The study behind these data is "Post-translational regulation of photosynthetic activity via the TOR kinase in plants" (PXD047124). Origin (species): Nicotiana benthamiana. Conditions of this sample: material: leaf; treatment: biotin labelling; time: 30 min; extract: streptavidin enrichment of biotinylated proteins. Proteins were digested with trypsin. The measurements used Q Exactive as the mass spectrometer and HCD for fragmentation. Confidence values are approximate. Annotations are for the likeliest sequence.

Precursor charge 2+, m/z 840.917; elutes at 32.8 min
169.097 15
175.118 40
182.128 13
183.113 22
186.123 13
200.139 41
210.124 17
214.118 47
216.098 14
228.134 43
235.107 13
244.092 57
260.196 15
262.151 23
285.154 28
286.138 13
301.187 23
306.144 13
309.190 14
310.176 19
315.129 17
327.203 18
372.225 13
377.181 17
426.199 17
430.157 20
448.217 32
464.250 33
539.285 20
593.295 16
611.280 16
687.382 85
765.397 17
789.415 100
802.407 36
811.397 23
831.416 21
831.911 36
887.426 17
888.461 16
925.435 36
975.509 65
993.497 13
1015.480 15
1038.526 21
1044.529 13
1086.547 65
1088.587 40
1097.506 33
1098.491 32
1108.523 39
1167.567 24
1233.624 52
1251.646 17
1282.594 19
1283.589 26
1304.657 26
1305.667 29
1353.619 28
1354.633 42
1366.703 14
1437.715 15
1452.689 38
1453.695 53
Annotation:
y1+ +R 175.118
y2+ +S 262.151
y6+ 687.382
y7+ +D 802.407
y10+ +GNI 1086.547
y11+ +F 1233.624
y12+ +A 1304.657
b3+ +AAA 214.118
b4+ +Y 377.181
b5+ +A 448.217
a3+ 186.123
p-H2O++ 831.911
int(GNI) 285.154
int(AAY) 306.144
y12+ M+1 1305.667
Proposed sequence: AAAYAFGNIDPTNISR
Estimated confidence: 95%
Chemical formula: C74H113N21O24
Theoretical neutral mass: 1679.8267 Da
Share of listed intensity explained: 30%
Precursor neutral mass: 1679.819 Da
Stretches of unproven order: G7-I9, P11-I14
Apparently also in the isolation window: QVVADELNSLYGESR, 2+, precursor 840.42. Ions: b2+ 228.134, b3+ 327.203, y5+ 611.280, y7+ 811.397, y8+ 925.435, y9+ 1038.526, y10+ 1167.567, y11+ 1282.594, y12+ 1353.619, y13+ 1452.689